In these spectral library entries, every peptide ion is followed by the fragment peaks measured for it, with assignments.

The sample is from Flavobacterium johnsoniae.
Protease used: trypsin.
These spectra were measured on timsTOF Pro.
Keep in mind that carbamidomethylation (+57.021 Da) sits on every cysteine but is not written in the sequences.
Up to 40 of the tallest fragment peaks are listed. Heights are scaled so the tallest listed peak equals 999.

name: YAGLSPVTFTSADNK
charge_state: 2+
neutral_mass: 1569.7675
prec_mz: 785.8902
Mass | norm. int. | Annotation
:-: | :-: | :-:
237.122 | 74 | 
261.153 | 63 | y2
265.116 | 59 | 
292.127 | 207 | b3
303.215 | 307 | 
336.156 | 95 | internal FTS
361.152 | 70 | 
377.217 | 201 | a4
405.214 | 182 | b4
447.223 | 70 | y4
464.250 | 77 | a5
474.238 | 98 | b5-H2O
492.244 | 234 | b5
499.223 | 70 | 
534.251 | 149 | y5
540.271 | 122 | y10^2
575.282 | 63 | y11-NH3^2
635.303 | 93 | y6
636.295 | 62 | 
647.290 | 70 | 
659.840 | 77 | y13-H2O^2
692.866 | 78 | 
733.385 | 94 | 
781.080 | 112 | 
792.927 | 76 | 
793.439 | 150 | 
819.400 | 55 | 
883.408 | 242 | y8
884.437 | 58 | 
975.512 | 94 | 
1012.043 | 173 | 
1079.538 | 999 | y10
1166.571 | 618 | y11
1248.657 | 90 | 
1280.648 | 91 | 
1512.777 | 123 | 
1551.745 | 173 | 
1562.724 | 182 | 
1569.773 | 429 | 
1570.773 | 464 | precursor
Posterior probability: 99%

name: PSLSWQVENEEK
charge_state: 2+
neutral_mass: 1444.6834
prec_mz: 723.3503
Mass | norm. int. | Annotation
:-: | :-: | :-:
298.176 | 28 | b3
357.216 | 12 | a4
385.208 | 57 | b4
501.244 | 14 | internal SWQV
519.244 | 26 | y4
543.294 | 16 | a5
553.269 | 21 | 
553.284 | 19 | b5-H2O
571.283 | 40 | b5
610.263 | 14 | 
648.287 | 64 | y5
682.315 | 11 | b6-NH3
699.348 | 22 | b6
747.352 | 93 | y6
798.417 | 40 | b7
843.892 | 10 | 
858.383 | 15 | y7-NH3
859.384 | 15 | y7-NH3 isotope
875.398 | 43 | 
875.412 | 58 | y7
927.453 | 15 | b8
1061.499 | 76 | y8
1148.521 | 30 | y9
1149.523 | 40 | y9 isotope
1170.536 | 35 | b10
1261.593 | 23 | 
1261.610 | 21 | y10
1299.589 | 15 | b11
1349.631 | 26 | 
1349.646 | 10 | 
1427.674 | 70 | 
1445.691 | 999 | precursor
Posterior probability: 99%